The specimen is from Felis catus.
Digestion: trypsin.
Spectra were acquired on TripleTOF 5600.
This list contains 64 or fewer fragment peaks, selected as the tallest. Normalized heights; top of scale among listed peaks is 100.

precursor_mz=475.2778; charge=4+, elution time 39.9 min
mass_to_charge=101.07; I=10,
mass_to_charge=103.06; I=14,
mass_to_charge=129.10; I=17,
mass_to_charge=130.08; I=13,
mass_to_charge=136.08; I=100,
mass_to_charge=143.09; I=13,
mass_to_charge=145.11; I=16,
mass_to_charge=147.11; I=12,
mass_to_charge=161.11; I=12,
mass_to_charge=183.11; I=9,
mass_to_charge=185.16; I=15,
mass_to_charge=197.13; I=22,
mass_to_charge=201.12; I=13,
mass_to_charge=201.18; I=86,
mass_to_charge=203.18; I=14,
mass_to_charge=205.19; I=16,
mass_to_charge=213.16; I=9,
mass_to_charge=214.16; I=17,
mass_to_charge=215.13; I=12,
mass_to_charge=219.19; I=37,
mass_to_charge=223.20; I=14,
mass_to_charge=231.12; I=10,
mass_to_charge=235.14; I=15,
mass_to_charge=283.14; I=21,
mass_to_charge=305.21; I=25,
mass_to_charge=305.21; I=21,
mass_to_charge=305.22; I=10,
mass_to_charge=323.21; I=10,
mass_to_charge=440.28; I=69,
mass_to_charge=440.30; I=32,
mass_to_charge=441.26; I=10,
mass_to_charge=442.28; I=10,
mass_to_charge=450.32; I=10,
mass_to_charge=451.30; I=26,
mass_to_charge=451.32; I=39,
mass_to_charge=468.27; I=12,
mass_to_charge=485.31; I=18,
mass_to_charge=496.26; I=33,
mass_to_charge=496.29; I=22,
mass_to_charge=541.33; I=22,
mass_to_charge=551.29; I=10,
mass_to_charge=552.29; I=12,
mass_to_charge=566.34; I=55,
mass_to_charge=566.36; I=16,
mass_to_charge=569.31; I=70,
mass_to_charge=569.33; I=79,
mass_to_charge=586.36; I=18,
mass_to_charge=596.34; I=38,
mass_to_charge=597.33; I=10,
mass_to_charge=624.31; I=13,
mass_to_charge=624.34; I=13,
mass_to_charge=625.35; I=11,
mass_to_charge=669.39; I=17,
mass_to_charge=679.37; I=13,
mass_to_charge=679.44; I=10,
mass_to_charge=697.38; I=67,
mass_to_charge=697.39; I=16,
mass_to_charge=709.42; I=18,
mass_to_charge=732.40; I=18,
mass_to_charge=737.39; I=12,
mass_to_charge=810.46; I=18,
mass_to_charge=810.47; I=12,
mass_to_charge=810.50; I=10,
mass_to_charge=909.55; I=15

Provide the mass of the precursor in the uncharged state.
That works out to 1897.082 Da: (m/z − 1.00728) × 4.

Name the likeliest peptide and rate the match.
[iTRAQ8plex]-TYQLVYFLDK[iTRAQ8plex]
Reliability: 0.98

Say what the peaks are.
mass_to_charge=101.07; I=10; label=unknown,
mass_to_charge=103.06; I=14; label=unknown,
mass_to_charge=129.10; I=17; label=unknown,
mass_to_charge=130.08; I=13; label=unknown,
mass_to_charge=136.08; I=100; label=imm. Y,
mass_to_charge=143.09; I=13; label=unknown,
mass_to_charge=145.11; I=16; label=unknown,
mass_to_charge=147.11; I=12; label=unknown,
mass_to_charge=161.11; I=12; label=unknown,
mass_to_charge=183.11; I=9; label=unknown,
mass_to_charge=185.16; I=15; label=unknown,
mass_to_charge=197.13; I=22; label=unknown,
mass_to_charge=201.12; I=13; label=unknown,
mass_to_charge=201.18; I=86; label=unknown,
mass_to_charge=203.18; I=14; label=unknown,
mass_to_charge=205.19; I=16; label=unknown,
mass_to_charge=213.16; I=9; label=unknown,
mass_to_charge=214.16; I=17; label=unknown,
mass_to_charge=215.13; I=12; label=unknown,
mass_to_charge=219.19; I=37; label=unknown,
mass_to_charge=223.20; I=14; label=unknown,
mass_to_charge=231.12; I=10; label=unknown,
mass_to_charge=235.14; I=15; label=unknown,
mass_to_charge=283.14; I=21; label=unknown,
mass_to_charge=305.21; I=25; label=unknown,
mass_to_charge=305.21; I=21; label=cleaved tag,
mass_to_charge=305.22; I=10; label=unknown,
mass_to_charge=323.21; I=10; label=unknown,
mass_to_charge=440.28; I=69; label=unknown,
mass_to_charge=440.30; I=32; label=unknown,
mass_to_charge=441.26; I=10; label=unknown,
mass_to_charge=442.28; I=10; label=unknown,
mass_to_charge=450.32; I=10; label=unknown,
mass_to_charge=451.30; I=26; label=unknown,
mass_to_charge=451.32; I=39; label=y1+,
mass_to_charge=468.27; I=12; label=unknown,
mass_to_charge=485.31; I=18; label=unknown,
mass_to_charge=496.26; I=33; label=unknown,
mass_to_charge=496.29; I=22; label=unknown,
mass_to_charge=541.33; I=22; label=a2+,
mass_to_charge=551.29; I=10; label=unknown,
mass_to_charge=552.29; I=12; label=unknown,
mass_to_charge=566.34; I=55; label=y2+,
mass_to_charge=566.36; I=16; label=unknown,
mass_to_charge=569.31; I=70; label=unknown,
mass_to_charge=569.33; I=79; label=b2+,
mass_to_charge=586.36; I=18; label=unknown,
mass_to_charge=596.34; I=38; label=unknown,
mass_to_charge=597.33; I=10; label=unknown,
mass_to_charge=624.31; I=13; label=unknown,
mass_to_charge=624.34; I=13; label=unknown,
mass_to_charge=625.35; I=11; label=unknown,
mass_to_charge=669.39; I=17; label=a3+,
mass_to_charge=679.37; I=13; label=b3-H2O+,
mass_to_charge=679.44; I=10; label=y3+,
mass_to_charge=697.38; I=67; label=b3+,
mass_to_charge=697.39; I=16; label=unknown,
mass_to_charge=709.42; I=18; label=unknown,
mass_to_charge=732.40; I=18; label=unknown,
mass_to_charge=737.39; I=12; label=unknown,
mass_to_charge=810.46; I=18; label=unknown,
mass_to_charge=810.47; I=12; label=b4+,
mass_to_charge=810.50; I=10; label=unknown,
mass_to_charge=909.55; I=15; label=b5+

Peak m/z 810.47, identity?
At m/z 810.47: b4+, corresponding to the first 4 residues (TYQL), charge 1+.

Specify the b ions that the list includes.
b2, b3, b4 and b5.

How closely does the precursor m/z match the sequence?
Expected m/z 475.2775; deviation +0.5 ppm.

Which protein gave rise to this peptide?
Peptidase M1 leukotriene A4 hydrolase/aminopeptidase C-terminal domain-containing protein (RNPEP, A0ABI7YND1), residues 532 to 541.